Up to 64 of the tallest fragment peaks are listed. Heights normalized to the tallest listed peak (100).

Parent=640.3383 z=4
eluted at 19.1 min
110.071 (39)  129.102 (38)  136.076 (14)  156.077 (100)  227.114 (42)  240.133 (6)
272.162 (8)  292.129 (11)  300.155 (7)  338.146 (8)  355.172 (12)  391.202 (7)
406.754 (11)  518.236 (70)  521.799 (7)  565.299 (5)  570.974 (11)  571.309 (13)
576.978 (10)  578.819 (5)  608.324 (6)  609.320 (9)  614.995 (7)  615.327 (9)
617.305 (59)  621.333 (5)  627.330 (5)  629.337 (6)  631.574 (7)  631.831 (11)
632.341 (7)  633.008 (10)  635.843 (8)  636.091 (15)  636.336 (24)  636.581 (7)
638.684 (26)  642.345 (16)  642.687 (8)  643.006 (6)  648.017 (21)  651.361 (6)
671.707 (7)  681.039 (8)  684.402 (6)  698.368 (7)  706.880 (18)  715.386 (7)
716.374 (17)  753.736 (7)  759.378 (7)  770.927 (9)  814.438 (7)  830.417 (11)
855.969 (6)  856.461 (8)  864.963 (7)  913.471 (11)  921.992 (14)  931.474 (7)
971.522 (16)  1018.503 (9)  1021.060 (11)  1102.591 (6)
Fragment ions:
- y1 +H, 156.077
- y2 +A, 227.114
- y3 +Q, 355.172
- y4 +Y, 518.236
- y5 +V, 617.305
- y6 +V, 716.374
- y7 +N, 830.417
- y8 +T, 931.474
- y9 +S, 1018.503
- y19^3, 753.736
- b3 +[+42.0106]-SGI, 300.155
- b6 +KKQ, 684.402
- b7^2 +K, 406.754
- b9^2 +TE, 521.799
- b10^2 +N, 578.819
- b12^2 +QQ, 706.880
- b13^2 +K, 770.927
- b14^2 +S, 814.438
- b15^2 +T, 864.963
- b15^3, 576.978
- b16^2 +N, 921.992
- b16^3, 614.995
- b17^2 +V, 971.522
- b17^3, 648.017
- b18^2 +V, 1021.060
- b18^3, 681.039
- b19^2 +Y, 1102.591
- y3-NH3, 338.146
- b12-NH3^2, 698.368
- b15-H2O^2, 855.969
- b15-NH3^2, 856.461
- b16-NH3^2, 913.471
- a3, 272.162
- prec-H2O^4, 635.843
- internal-YQ, 292.129
- imm(H), 110.071
- imm(Y), 136.076
- b16^3 iso1, 615.327
- prec-H2O^4 iso1, 636.091
- prec-H2O^4 iso2, 636.336
Likeliest peptide: [+42.0106]-SGIKKQKTENQQKSTNVVYQAH
Estimated probability: 99%
Formula: C109H180N34O37
Theoretical neutral mass: 2557.3249 Da
Mass error: -0.3 ppm
Matched intensity: 74%
Protein: Bifunctional 3'-phosphoadenosine 5'-phosphosulfate synthase 2 (PAPSS2, O95340)
Residues: 2-23
Taxon: Homo sapiens
Observed mass: 2557.324 Da
Stretches of unproven order: S1-I3, K4-Q6, T8-E9

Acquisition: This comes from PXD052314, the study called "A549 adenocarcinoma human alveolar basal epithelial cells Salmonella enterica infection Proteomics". Species in the dataset: Escherichia coli and Homo sapiens. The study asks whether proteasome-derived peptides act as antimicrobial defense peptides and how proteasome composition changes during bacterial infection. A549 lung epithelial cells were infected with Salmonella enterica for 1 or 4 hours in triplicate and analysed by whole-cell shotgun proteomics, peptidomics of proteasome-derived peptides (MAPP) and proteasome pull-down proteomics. Sample details: strain: A549; material: cells. Take into account that no protease digestion was applied to these peptides. Fragmentation: HCD; instrument: Orbitrap Exploris 480.